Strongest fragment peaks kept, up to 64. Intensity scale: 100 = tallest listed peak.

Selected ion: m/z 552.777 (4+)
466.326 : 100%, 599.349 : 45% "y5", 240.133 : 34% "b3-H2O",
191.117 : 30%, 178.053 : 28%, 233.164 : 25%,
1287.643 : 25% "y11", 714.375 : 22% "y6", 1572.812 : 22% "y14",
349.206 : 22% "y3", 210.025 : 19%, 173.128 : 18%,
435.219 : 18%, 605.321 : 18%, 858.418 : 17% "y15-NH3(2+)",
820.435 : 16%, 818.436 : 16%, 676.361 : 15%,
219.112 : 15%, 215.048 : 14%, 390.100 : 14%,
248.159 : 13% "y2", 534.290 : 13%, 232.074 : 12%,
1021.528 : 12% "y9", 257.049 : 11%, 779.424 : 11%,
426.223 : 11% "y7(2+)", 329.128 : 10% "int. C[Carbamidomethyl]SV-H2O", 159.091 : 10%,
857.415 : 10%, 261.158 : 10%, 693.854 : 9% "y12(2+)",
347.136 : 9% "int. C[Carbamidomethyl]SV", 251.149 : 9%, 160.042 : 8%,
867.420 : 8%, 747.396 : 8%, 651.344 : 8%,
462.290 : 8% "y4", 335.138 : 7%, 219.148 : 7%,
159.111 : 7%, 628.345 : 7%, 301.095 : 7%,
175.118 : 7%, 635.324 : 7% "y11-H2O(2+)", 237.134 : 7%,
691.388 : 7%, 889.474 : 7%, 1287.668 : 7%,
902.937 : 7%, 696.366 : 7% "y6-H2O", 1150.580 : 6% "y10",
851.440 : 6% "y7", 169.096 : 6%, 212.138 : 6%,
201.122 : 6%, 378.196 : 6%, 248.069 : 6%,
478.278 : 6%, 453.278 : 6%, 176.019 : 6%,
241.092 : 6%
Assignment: GSLFAC[Carbamidomethyl]SVVHEGLHN[Deamidated]HLTTK
Estimated probability: 0.99
Bonds covered: 11 of 19; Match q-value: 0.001; Order not fixed by the main ion series: G1-C6, S7-V8, G12-L13, T19-K20

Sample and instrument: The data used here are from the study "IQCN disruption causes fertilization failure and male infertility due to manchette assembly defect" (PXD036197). Organism: Mus musculus. Experimental condition: strain: C57BL/6J; material: testis; time: 8 weeks of age; extract: calmodulin immunoprecipitation eluate. Peptides were generated by digestion with trypsin. The measurements were made on Q Exactive HF. Where isotope peaks gave a fragment's charge, it was converted to its singly charged m/z.